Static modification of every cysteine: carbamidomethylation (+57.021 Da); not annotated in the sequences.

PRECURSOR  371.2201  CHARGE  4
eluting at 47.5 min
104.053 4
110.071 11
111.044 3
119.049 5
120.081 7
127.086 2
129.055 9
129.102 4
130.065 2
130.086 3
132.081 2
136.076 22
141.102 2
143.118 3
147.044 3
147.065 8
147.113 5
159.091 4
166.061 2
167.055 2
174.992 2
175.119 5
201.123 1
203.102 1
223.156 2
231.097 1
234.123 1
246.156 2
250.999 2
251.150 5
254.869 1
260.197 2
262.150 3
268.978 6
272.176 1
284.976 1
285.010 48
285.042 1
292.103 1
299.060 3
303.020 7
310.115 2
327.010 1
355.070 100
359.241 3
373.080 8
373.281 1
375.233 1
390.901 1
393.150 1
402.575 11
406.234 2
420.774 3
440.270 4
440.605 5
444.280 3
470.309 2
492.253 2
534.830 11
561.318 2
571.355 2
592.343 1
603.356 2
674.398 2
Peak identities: 175.119 (y1); 262.150 (y2); 375.233 (y3); 571.355 (y5); 420.774 (y7++); 470.309 (y8++); 534.830 (y9++); 603.356 (y10++); 402.575 (y10+++); 440.270 (y11+++); 110.071 (immonium H); 136.076 (immonium Y); 440.605 (y11+++ isotope)
Best hit: YLHEVLRPVISR
Confidence in the match: 99%
Modified residues: none
Elemental formula: C68H112N20O17
Error: -0.1 ppm
Matched intensity: 22%
Backbone bonds with an ion: 9 of 11
From protein: RasGAP-activating-like protein 1 (Rasal1, Q9Z268)
Organism: Mus musculus
Precursor neutral mass: 1480.851 Da
Stretches of unproven order: L6-R7, P8-V9

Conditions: Species of origin: Mus musculus. Conditions of this sample: material: brain tryptic digest; dose: 100 ng peptide injected. Digest: trypsin. Data were collected with HCD fragmentation on Q Exactive.